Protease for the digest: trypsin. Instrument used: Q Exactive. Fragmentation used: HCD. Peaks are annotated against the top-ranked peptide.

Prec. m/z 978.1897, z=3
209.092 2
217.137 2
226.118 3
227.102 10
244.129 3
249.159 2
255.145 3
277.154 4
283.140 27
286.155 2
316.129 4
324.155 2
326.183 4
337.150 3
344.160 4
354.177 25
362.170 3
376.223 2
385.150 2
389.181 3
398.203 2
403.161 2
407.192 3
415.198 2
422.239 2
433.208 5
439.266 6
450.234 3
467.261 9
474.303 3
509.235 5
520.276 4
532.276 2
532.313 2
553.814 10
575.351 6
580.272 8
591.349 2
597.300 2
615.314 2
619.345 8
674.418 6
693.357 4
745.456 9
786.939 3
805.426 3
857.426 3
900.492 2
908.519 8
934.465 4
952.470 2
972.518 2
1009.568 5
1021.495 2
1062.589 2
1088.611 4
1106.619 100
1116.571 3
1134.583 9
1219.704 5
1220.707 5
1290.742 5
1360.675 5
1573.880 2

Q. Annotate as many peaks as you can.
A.
474.30	y4
575.35	y5 +T
674.42	y6 +V
745.46	y7 +A
908.52	y8 +Y
1009.57	y9 +T
1106.62	y10 +P
553.81	y10(2+)
1219.70	y11 +I
1290.74	y12 +A
786.94	y15(2+) +PGQ
244.13	b2 +DK
407.19	b3 +Y
520.28	b4 +L
619.35	b5 +V
805.43	b6 +W
934.47	b7 +E
1021.50	b8 +S
1134.58	b9 +L
1360.68	b11 +PE
857.43	b15(2+)
1088.61	y10-18
226.12	b2-18
227.10	b2-17
389.18	b3-18
1116.57	b9-18
591.35	a5
972.52	precursor-17(3+)
249.16	int(YL-28)
277.15	int(YL)
283.14	int(PGQ)
286.16	int(VW)
316.13	int(WE)
324.16	int(PEP)
344.16	int(PTY-18)
354.18	int(PGQA)
362.17	int(PTY)
376.22	int(YLV)
385.15	int(WES-18)
403.16	int(WES)
415.20	int(VWE)
433.21	int(PTYA)
467.26	int(PGQAI)
509.24	int(PEPGQ)
532.28	int(PTYAV)
580.27	int(PEPGQA)
1220.71	y11 M+1

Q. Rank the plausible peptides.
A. DKYLVWESLPEPGQAIPTYAVTSVLR (prob. 99%)